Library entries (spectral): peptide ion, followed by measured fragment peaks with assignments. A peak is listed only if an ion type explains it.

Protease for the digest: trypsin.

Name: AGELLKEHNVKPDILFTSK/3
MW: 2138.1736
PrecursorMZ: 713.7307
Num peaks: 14
120.081 25 immonium F
234.145 15 y2
258.109 31 b3
371.192 14 b4
878.476 12 b8
920.509 100 y8
992.518 44 b9
1048.611 16 y9
1091.585 24 b10
1398.774 13 y12
1527.819 13 y13
1655.912 31 y14
1769.001 29 y15
1882.091 14 y16
Estimated confidence: 0.99

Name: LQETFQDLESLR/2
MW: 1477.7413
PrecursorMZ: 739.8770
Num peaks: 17
120.081 22 immonium F
175.117 12 y1
225.123 15 b2-17
242.150 33 b2
375.236 10 y3
504.278 9 y4
601.300 17 b5-18
617.364 21 y5
732.389 26 y6
843.415 9 y7-17
860.448 34 y7
1007.516 41 y8
1108.564 56 y9
1219.594 19 y10-18
1237.607 100 y10
1347.650 26 y11-18
1348.635 13 y11-17
Estimated confidence: 0.99